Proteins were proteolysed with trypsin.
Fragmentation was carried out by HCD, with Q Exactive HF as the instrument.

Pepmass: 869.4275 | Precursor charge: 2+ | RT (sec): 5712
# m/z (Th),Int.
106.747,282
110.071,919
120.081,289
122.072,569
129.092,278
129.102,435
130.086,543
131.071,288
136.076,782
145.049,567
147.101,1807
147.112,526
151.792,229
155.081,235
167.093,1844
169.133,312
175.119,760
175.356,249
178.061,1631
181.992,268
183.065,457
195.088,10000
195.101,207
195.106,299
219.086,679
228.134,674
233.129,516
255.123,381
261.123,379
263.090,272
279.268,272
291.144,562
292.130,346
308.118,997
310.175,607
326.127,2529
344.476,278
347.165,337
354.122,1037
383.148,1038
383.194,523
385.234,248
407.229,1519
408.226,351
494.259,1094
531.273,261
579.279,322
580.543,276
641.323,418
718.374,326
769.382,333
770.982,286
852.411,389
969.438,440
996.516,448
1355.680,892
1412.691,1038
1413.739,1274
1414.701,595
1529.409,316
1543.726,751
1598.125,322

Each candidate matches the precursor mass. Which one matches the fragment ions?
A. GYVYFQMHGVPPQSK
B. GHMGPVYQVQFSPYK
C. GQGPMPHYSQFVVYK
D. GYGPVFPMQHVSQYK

Selected: B, GHMGPVYQVQFSPYK. b and y ions with a match: 1 for A, 12 for B, 2 for C and 2 for D.

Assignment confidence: high
Peak assignments: {"immonium H": 110.071, "immonium F": 120.081, "y1-H2O": 129.102, "y1-NH3": 130.086, "immonium Y": 136.076, "y1": 147.112, "int GP": 155.081, "a2": 167.093, "b2": 195.088, "int QV": 228.134, "int PY-CO": 233.129, "int PY": 261.123, "int YQ": 292.130, "b3-H2O": 308.118, "y2": 310.175, "b3": 326.127, "b4": 383.148, "y3": 407.229, "y4": 494.259, "b6": 579.279, "y5": 641.323, "y6": 769.382, "y8": 996.516, "y11": 1355.680}